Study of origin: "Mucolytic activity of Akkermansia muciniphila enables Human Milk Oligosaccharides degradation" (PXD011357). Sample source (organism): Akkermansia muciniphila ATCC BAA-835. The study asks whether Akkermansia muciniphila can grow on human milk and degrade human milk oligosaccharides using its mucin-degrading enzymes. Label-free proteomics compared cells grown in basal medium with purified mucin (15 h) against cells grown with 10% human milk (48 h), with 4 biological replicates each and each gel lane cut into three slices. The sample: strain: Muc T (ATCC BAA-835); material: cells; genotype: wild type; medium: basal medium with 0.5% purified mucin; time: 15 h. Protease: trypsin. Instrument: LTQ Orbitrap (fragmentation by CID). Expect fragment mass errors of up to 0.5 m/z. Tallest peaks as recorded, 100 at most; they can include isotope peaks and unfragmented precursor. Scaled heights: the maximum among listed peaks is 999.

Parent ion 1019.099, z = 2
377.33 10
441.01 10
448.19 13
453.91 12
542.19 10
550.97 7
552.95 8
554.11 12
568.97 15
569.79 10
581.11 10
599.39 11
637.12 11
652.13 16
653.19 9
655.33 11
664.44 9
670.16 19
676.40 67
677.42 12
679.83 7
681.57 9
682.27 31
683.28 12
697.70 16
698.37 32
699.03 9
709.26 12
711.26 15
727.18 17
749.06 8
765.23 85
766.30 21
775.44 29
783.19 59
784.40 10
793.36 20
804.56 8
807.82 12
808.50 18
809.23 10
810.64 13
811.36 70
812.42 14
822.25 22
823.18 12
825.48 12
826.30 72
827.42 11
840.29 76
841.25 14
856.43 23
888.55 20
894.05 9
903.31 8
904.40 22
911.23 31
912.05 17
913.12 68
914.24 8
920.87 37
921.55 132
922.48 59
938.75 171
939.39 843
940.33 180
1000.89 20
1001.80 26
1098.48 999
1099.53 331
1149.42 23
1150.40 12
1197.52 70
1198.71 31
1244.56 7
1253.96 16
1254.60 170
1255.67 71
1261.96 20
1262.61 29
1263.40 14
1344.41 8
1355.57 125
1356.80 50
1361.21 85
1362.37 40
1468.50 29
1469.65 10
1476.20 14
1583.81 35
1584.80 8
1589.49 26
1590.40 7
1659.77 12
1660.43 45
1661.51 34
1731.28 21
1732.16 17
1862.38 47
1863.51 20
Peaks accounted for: 682.27 -> b6, 683.28 -> b6 M+1, 765.23 -> b7-H2O, 775.44 -> y7, 822.25 -> b8-H2O, 823.18 -> b8-H2O M+1, 840.29 -> b8, 841.25 -> b8 M+1, 856.43 -> y16^2+, 921.55 -> b9-H2O, 939.39 -> b9, 940.33 -> b9 M+1, 1098.48 -> y10, 1099.53 -> y10 M+1, 1149.42 -> b11, 1150.40 -> b11 M+1, 1197.52 -> y11, 1198.71 -> y11 M+1, 1254.60 -> y12, 1255.67 -> y12 M+1, 1262.61 -> b12, 1355.57 -> y13, 1583.81 -> y15, 1584.80 -> y15 M+1
ID: IVLQDLTGVPLLVDLAAMR
Confidence in the match: very high
Alternative assignments: none
Modified residues: none
Matched intensity: 65%
Bond coverage: 8 of 18
Organism: Akkermansia muciniphila
Order not fixed by the main ion series: I1-L3, D5-L6, P10-L11, V13-R19